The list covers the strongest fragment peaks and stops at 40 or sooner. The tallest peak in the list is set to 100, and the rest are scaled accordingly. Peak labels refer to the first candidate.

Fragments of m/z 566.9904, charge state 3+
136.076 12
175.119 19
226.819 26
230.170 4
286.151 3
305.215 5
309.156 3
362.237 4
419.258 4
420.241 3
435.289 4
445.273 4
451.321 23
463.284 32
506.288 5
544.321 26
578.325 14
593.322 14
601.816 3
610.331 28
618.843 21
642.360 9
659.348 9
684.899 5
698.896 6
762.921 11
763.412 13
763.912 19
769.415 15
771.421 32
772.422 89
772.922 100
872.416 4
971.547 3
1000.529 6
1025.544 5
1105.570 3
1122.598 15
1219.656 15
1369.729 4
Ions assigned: 175.119 = y1 +R, 544.321 = y4 +QLQ, 659.348 = y5 +D, 618.843 = y10++, 362.237 = b1 +(+304.21)-G, 463.284 = b2 +T, 578.325 = b8++, 642.360 = b9++ +Q, 698.896 = b10++ +L, 762.921 = b11++ +Q, 286.151 = y2-NH3, 1025.544 = y8-NH3, 1122.598 = y9-NH3, 1219.656 = y10-NH3, 610.331 = y10-NH3++, 445.273 = b2-H2O, 435.289 = a2, 309.156 = PPN internal, 305.215 = cleaved tag
Call: (+304.21)-GTPPNLRDQLQR
Reliability: 99%
Could also be: none
Calculated monoisotopic mass: 1697.9498 Da | Mass error: -0.2 ppm | Share of listed intensity explained: 38% | Bond coverage: 7 of 11 | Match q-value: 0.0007 | Observed mass: 1697.949 Da | Order taken from the database: P3-R7

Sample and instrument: Cleavage enzyme: trypsin. The spectra were recorded on Orbitrap Fusion Lumos.